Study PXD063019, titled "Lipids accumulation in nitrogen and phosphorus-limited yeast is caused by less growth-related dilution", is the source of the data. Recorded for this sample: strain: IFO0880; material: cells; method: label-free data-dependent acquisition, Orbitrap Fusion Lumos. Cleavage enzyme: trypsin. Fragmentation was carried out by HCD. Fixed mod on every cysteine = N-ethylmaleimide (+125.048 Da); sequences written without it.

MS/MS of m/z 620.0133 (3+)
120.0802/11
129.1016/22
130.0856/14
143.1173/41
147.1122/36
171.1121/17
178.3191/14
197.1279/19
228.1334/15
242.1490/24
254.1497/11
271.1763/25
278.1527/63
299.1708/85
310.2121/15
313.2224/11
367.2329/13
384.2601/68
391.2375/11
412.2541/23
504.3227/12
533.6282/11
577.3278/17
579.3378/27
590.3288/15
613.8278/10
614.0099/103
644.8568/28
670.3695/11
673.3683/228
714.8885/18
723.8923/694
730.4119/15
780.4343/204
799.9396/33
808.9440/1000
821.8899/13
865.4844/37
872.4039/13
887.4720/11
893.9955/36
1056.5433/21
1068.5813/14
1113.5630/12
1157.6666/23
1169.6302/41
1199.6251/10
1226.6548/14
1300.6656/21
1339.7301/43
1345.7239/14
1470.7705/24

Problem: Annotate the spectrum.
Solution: 129.1016 (y1-H2O), 130.0856 (y1-NH3), 143.1173 (int(GI-CO)), 147.1122 (y1), 171.1121 (int(GI)), 228.1334 (int(GIG)), 242.1490 (b3), 271.1763 (a4), 278.1527 (y2), 299.1708 (b4), 384.2601 (a5), 391.2375 (y3), 412.2541 (b5), 504.3227 (y4), 577.3278 (y16 3+), 579.3378 (y10 2+), 614.0099 (precursor-H2O 3+), 644.8568 (y11 2+), 673.3683 (y12 2+), 714.8885 (y13-H2O 2+), 723.8923 (y13 2+), 730.4119 (y6), 780.4343 (y14 2+), 799.9396 (y15-H2O 2+), 808.9440 (y15 2+), 865.4844 (y16 2+), 893.9955 (y17 2+), 1157.6666 (y10), 1345.7239 (y12)

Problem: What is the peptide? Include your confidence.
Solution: AGIGITGMGTLRPELIMK
Confidence: very high